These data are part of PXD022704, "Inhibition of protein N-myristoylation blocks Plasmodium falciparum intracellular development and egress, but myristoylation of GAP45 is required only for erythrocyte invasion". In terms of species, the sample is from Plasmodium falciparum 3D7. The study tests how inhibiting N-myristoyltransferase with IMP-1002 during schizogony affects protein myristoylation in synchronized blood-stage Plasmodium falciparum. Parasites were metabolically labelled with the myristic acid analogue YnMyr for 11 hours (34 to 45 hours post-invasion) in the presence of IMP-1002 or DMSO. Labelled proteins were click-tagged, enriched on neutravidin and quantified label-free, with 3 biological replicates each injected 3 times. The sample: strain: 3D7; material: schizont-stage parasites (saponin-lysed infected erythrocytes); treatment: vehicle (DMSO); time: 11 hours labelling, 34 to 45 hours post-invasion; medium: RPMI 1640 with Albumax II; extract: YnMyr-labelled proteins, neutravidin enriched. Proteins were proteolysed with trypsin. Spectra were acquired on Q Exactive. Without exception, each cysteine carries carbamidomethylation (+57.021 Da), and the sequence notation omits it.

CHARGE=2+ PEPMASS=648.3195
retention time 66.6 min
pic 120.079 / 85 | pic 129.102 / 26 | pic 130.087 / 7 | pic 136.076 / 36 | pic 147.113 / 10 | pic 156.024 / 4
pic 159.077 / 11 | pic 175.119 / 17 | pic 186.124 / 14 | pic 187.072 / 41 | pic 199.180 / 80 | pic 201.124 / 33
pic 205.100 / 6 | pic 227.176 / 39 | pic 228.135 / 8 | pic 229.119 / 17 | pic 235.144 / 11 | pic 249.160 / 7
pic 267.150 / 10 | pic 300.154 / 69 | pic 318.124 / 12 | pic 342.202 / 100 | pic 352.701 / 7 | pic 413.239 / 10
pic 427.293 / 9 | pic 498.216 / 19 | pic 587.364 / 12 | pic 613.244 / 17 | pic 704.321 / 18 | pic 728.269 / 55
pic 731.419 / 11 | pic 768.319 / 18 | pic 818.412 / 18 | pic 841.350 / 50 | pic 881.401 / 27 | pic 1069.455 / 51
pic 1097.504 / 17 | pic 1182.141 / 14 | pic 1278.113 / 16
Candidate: LLDIIDDYCR
Conf.: 99%
Other possibilities: none found
Mods: only the fixed ones
Chemical formula: C56H90N14O19S
Monoisotopic mass: 1294.6227 Da
Intensity explained: 52%
Organism: Plasmodium falciparum
Neutral mass: 1294.624 Da
Order not shown by the fragments: Y8-C9
Peak identities:
- Imm-Y, 136.076
- y1, 175.119
- a2, 199.180
- internal LD-CO, 201.124
- b2, 227.176
- internal LD, 229.119
- y2-NH3, 318.124
- b3, 342.202
- y3, 498.216
- y4, 613.244
- y5, 728.269
- y6, 841.350
- y8, 1069.455